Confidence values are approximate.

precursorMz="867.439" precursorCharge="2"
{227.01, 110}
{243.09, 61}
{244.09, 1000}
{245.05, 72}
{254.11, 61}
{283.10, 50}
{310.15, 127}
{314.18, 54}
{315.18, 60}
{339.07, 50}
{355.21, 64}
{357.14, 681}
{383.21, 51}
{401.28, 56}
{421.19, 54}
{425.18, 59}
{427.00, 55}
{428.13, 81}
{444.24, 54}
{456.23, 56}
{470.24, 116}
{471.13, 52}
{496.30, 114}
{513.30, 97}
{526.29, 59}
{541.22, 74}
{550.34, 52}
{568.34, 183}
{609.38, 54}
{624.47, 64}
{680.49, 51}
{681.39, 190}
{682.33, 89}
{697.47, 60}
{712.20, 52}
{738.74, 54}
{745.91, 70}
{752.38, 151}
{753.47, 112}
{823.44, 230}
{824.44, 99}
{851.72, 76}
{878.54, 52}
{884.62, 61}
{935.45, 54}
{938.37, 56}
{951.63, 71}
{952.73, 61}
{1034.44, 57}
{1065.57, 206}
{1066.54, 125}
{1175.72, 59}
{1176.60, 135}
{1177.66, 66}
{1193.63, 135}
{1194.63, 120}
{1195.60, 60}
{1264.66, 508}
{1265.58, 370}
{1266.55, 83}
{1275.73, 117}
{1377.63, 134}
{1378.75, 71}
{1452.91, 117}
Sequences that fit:
1. DQLLAQNQAALEEYK, 99%
Mods: none
Formula: C75H120N20O27
Monoisotopic mass: 1732.8632 Da
Explained intensity: 70%
Bonds covered: 11 of 14
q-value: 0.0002
Neutral mass: 1732.863 Da
Residues whose order the peaks leave open: D1-Q2, Y14-K15
Fragment annotation: 310.15 -> y2, 568.34 -> y4, 681.39 -> y5, 752.38 -> y6, 823.44 -> y7, 951.63 -> y8, 1065.57 -> y9, 1193.63 -> y10, 1264.66 -> y11, 1377.63 -> y12, 745.91 -> y13++, 244.09 -> b2, 357.14 -> b3, 470.24 -> b4, 541.22 -> b5, 421.19 -> y3-H2O, 550.34 -> y4-H2O, 1175.72 -> y10-H2O, 1176.60 -> y10-NH3, 227.01 -> b2-NH3, 339.07 -> b3-H2O, 513.30 -> a5, 682.33 -> y5 isotope, 824.44 -> y7 isotope, 1066.54 -> y9 isotope, 1177.66 -> y10-NH3 isotope, 1194.63 -> y10 isotope, 1265.58 -> y11 isotope, 1378.75 -> y12 isotope

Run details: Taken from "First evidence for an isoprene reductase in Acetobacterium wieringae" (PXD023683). Experimental condition: organism: enrichment culture (Acetobacterium wieringae and Comamonas sp.); material: cells; medium: H2/bicarbonate minimal medium; treatment: isoprene; time: 10 days. Digestion enzyme: trypsin. Instrument = Orbitrap Fusion Lumos; fragmentation = HCD. Fragment masses are of low resolution, good to about 0.5 m/z.